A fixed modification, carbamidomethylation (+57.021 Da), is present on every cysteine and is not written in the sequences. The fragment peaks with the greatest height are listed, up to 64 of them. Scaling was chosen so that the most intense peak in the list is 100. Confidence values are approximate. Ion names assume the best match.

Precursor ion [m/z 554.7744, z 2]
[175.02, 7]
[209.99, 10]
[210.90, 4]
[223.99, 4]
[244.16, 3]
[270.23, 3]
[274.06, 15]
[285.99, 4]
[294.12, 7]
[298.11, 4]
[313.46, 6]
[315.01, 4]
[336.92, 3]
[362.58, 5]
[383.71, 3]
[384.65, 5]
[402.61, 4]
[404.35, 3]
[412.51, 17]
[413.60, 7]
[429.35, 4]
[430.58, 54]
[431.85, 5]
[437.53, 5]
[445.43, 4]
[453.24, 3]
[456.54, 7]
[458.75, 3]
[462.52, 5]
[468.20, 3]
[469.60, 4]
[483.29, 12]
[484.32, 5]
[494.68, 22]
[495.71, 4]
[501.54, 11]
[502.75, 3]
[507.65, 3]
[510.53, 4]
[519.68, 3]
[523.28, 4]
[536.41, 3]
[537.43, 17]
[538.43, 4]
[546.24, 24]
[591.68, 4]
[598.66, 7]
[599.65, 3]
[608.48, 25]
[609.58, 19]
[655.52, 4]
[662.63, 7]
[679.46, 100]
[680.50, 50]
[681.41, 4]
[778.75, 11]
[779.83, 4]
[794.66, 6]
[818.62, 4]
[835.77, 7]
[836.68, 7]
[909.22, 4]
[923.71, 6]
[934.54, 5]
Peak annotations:
- 679.46: y6
- 430.58: b5
- 680.50: y6+i
- 608.48: y5
- 546.24: p-H2O^2
- 494.68: y4
- 412.51: b5-H2O
- 501.54: b6
- 778.75: y7
- 662.63: y6-NH3
- 313.46: b4-H2O
- 437.53: y3
- 495.71: y4+i
- 655.52: b8-NH3
- 779.83: y7+i
Potential peptides:
* ADSGVANGYVR - firm, 99%
Mods: none
Formula: C46H73N15O17
Error: +3.0 ppm
Backbone bonds with an ion: 5 of 10
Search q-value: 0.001
Taxon: Streptomyces lividans
Order not shown by the fragments: A1-G4, Y9-R11

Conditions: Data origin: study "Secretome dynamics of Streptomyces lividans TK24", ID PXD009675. The sample analysed here came from Streptomyces lividans TK24. The study follows how the secreted proteome of Streptomyces lividans TK24 changes with growth medium and growth phase. Cultures were grown in minimal medium, minimal medium with casamino acids, nutrient broth or phage medium. Culture supernatants were sampled in mid-log, late-log and stationary phase, with biological replicates. Conditions of this sample: strain: TK24; material: culture supernatant (secretome); medium: minimal medium; time: late-log exponential phase; method: in-solution digestion. The sample was digested using trypsin. Fragmentation: CID. Fragment tolerance: 0.5 m/z.